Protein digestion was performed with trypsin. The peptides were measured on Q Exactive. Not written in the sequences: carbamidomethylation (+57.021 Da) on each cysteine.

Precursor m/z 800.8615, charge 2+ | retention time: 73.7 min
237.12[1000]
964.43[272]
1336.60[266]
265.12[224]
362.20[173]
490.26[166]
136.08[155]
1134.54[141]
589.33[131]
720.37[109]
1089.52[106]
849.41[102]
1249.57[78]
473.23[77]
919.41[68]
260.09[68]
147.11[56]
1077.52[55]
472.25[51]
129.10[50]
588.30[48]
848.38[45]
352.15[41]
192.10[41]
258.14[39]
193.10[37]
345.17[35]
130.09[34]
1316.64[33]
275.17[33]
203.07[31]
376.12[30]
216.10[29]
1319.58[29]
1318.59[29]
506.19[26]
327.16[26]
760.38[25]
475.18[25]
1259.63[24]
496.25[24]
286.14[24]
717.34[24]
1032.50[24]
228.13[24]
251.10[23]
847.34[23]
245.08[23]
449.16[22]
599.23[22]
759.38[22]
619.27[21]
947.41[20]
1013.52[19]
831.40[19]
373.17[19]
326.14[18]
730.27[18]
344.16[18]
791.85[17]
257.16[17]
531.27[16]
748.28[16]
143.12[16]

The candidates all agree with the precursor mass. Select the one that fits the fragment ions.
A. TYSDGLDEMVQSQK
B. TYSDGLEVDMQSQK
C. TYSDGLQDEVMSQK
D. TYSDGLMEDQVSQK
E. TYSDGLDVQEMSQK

The answer is TYSDGLDEMVQSQK, option A. The number of matched b and y ions is 14 for A, 11 for B, 10 for C, 11 for D and 11 for E.

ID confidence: 99%
Annotated peaks:
237.12 a2
964.43 y8
1336.60 y12
265.12 b2
362.20 y3
490.26 y4
136.08 imm(Y)
1134.54 y10
589.33 y5
720.37 y6
849.41 y7
1249.57 y11
473.23 y4-NH3
260.09 internal SDG
147.11 y1
1077.52 y9
472.25 y4-H2O
129.10 y1-H2O
352.15 b3
258.14 y2-NH3
345.17 y3-NH3
130.09 y1-NH3
275.17 y2
203.07 internal SD
376.12 internal DEM
216.10 internal QS
1319.58 y12-NH3
1318.59 y12-H2O
506.19 b5-H2O
475.18 internal DEMV
286.14 internal DGL
228.13 internal VQ
251.10 internal YS
245.08 internal DE
449.16 b4-H2O
619.27 b6-H2O
947.41 y8-NH3
831.40 y7-H2O
373.17 internal SDGL
326.14 internal QSQ-H2O
344.16 internal QSQ
791.85 precursor-H2O++
257.16 y2-H2O